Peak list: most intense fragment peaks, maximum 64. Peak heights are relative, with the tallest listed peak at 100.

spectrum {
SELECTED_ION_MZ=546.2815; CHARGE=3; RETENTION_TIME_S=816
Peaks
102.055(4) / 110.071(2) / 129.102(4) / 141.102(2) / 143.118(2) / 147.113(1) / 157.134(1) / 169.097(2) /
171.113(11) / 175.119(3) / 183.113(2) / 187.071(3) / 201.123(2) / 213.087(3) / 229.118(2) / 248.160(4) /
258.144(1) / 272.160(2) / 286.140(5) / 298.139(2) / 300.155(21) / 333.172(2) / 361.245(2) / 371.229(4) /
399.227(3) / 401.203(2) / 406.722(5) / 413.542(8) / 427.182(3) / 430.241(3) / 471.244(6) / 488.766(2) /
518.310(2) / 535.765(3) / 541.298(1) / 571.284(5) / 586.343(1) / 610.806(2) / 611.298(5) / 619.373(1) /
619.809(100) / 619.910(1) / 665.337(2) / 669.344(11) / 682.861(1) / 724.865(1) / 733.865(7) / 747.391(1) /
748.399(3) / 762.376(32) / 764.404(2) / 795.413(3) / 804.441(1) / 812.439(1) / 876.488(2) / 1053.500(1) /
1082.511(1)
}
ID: IGEVPAEEPERPASR (confidence 0.99)
Modifications: none
Molecular formula: C69H113N21O25
Calculated monoisotopic mass: 1635.8216 Da
Mass error: +0.6 ppm
Share of listed intensity explained: 83%
Cleavages seen: 11 of 14
Order taken from the database: P9-E10, P12-S14
Fragment annotation:
- y(1), 175.119
- y(4), 430.241
- y(5), 586.343
- y(7), 812.439
- y(7)(2+), 406.722
- y(8)(2+), 471.244
- y(9)(2+), 535.765
- y(10)(2+), 571.284
- y(11)(2+), 619.809
- y(12)(2+), 669.344
- y(13)(2+), 733.865
- y(14)(2+), 762.376
- b(2), 171.113
- b(3), 300.155
- b(4), 399.227
- y(7)-17, 795.413
- y(9)-17, 1053.500
- y(11)-18(2+), 610.806
- y(11)-17(2+), 611.298
- y(13)-18(2+), 724.865
- a(2), 143.118
- a(3), 272.160
- a(4), 371.229
- int. PA-28, 141.102
- int. PA, 169.097
- int. GE, 187.071
- int. EV-28, 201.123
- int. EV, 229.118
- int. GEV, 286.140
- int. PAE, 298.139
- int. PAEE, 427.182
- imm(E), 102.055

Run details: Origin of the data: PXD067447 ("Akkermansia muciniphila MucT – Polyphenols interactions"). Source species: Akkermansia muciniphila ATCC BAA-835. Conditions of this sample: strain: MucT (ATCC BAA-835); material: cells; medium: basal medium; treatment: vehicle control; time: 12 h. Cleavage enzyme: trypsin. MS2 spectra: HCD, acquired on Orbitrap Exploris 480.